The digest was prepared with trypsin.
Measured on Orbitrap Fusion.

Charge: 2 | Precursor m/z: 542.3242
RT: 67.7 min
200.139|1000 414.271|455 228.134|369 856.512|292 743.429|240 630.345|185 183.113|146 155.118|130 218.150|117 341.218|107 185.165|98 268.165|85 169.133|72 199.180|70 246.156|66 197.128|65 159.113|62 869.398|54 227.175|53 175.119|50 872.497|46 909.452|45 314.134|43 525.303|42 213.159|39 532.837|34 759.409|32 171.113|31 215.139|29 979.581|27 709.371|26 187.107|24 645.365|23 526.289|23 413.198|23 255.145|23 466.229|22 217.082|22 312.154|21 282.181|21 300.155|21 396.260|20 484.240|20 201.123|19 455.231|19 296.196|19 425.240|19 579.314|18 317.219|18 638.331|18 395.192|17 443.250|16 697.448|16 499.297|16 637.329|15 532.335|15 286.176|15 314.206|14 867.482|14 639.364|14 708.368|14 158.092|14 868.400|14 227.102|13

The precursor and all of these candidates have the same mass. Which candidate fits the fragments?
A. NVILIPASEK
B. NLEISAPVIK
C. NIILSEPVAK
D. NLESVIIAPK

C.

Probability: 0.99
Ions assigned:
ion	m/z
int. PV-CO	169.133
int. VA	171.113
int. PV	197.128
int. II-CO	199.180
a2	200.139
y2-NH3	201.123
int. SE	217.082
y2	218.150
int. EP	227.102
int. II	227.175
b2	228.134
int. PVA	268.165
int. ILS-H2O	296.196
int. SEP	314.134
int. ILS	314.206
y3	317.219
b3	341.218
y4-H2O	396.260
y4	414.271
int. ILSE	443.250
y5-H2O	525.303
y5-NH3	526.289
y6	630.345
y7	743.429
y8	856.512